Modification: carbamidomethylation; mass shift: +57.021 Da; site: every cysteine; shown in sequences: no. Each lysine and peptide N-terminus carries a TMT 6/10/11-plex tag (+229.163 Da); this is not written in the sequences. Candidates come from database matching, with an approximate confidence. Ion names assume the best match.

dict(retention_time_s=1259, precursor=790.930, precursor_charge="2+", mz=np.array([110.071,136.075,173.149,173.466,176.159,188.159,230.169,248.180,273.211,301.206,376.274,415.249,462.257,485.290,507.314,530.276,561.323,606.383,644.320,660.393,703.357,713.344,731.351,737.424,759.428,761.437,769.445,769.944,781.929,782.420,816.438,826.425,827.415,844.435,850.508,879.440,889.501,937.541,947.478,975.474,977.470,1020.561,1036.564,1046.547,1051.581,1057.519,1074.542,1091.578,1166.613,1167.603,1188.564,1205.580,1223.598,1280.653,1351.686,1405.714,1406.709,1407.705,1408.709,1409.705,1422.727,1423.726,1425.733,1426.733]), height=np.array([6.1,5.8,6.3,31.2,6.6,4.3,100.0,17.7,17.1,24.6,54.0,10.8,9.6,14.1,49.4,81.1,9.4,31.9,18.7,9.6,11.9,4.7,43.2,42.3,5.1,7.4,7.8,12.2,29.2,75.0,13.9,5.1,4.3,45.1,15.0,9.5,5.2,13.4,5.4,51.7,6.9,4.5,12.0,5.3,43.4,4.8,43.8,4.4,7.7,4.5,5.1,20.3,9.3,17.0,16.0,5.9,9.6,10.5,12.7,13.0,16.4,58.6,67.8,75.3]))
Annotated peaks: y1 = 376.27, y2 = 507.31, y3 = 606.38, y4 = 737.42, y5 = 850.51, y6 = 937.54, y7 = 1051.58, y8 = 1166.61, y9 = 1280.65, b1 = 301.21, b2 = 415.25, b3 = 530.28, b4 = 644.32, b5 = 731.35, b6 = 844.44, b7 = 975.47, b8 = 1074.54, b9 = 1205.58, b5-H2O = 713.34, b6-H2O = 826.43, b6-NH3 = 827.42, b8-NH3 = 1057.52, b9-NH3 = 1188.56, a1 = 273.21, a5 = 703.36, a6 = 816.44, a7 = 947.48, a8 = 1046.55, prec-H2O²⁺ = 781.93, prec-NH3²⁺ = 782.42, cleaved tag = 230.17
Candidates:
* ANDNSIMVMK (0.99)
Calculated mass: 1579.8468 Da; Share of listed intensity explained: 64%; Cleavages seen: 9 of 9; Source protein: Putative ribosome assembly protein (CTHT_0072720, G0SFZ7); Taxon: Chaetomium thermophilum

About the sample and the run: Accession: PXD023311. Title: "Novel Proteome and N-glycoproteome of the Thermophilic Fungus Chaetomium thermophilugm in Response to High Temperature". Derived from Thermochaetoides thermophila. The sample: strain: CGMCC 3.17990; material: mycelium; medium: CCM medium; time: 3 days growth; temperature: 30, 50 and 55 °C mixed in one TMT set; fraction: 6. Digestion was done with trypsin. Fragment spectra were generated by HCD and measured on Q Exactive Plus.